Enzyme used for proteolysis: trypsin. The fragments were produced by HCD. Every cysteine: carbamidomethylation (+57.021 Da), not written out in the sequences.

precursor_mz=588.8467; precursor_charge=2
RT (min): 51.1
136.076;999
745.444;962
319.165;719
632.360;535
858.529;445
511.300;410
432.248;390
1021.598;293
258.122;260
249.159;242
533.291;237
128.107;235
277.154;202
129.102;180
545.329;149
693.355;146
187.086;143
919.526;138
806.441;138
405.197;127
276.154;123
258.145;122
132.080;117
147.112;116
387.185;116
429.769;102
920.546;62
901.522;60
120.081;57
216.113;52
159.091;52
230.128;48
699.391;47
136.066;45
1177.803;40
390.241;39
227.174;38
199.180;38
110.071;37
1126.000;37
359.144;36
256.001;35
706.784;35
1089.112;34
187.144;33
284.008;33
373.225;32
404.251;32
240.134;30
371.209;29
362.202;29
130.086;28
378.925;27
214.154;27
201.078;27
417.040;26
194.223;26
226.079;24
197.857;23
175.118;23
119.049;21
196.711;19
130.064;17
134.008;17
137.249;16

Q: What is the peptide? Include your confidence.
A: (ac)-IYLLVKEEK [99%]

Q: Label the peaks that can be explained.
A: 147.11 [y1]; 276.15 [y2]; 405.20 [y3]; 533.29 [y4]; 632.36 [y5]; 745.44 [y6]; 373.23 [y6++]; 858.53 [y7]; 429.77 [y7++]; 1021.60 [y8]; 511.30 [y8++]; 319.17 [b2]; 432.25 [b3]; 545.33 [b4]; 129.10 [y1-H2O]; 130.09 [y1-NH3]; 258.15 [y2-H2O]; 387.19 [y3-H2O]; 128.11 [a1]; 404.25 [a3]; 199.18 [internal LL-CO]; 227.17 [internal LL]; 249.16 [internal YL-CO]; 277.15 [internal YL]; 390.24 [internal YLL]; 136.08 [imm. Y]